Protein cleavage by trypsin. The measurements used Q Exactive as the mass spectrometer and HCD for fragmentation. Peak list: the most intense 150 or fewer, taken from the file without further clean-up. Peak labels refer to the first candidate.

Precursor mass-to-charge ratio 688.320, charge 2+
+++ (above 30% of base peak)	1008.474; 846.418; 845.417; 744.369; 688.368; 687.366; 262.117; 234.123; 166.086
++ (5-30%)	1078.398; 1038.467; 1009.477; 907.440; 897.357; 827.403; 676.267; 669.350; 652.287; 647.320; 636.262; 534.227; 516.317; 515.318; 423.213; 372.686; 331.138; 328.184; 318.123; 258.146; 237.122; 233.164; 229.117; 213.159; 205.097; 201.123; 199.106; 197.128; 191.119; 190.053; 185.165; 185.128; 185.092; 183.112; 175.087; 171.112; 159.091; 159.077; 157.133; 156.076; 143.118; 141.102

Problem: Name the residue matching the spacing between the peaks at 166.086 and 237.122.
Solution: The distance between the peaks is 71.036, which fits the residue mass of alanine (A), 71.037.

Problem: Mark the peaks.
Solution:
166.086,y1 +F
237.122,y2 +A
199.106,b2 +TP
845.417,b7
423.213,b7^2+
1008.474,b8 +Y
827.403,b7-18
171.112,a2
534.227,int(DRFD)
744.369,int(PLDRFD)
846.418,b7 isotope
1009.477,b8 isotope

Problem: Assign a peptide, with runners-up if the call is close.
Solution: TPLDRFDYMAF
Assignment confidence: 0.99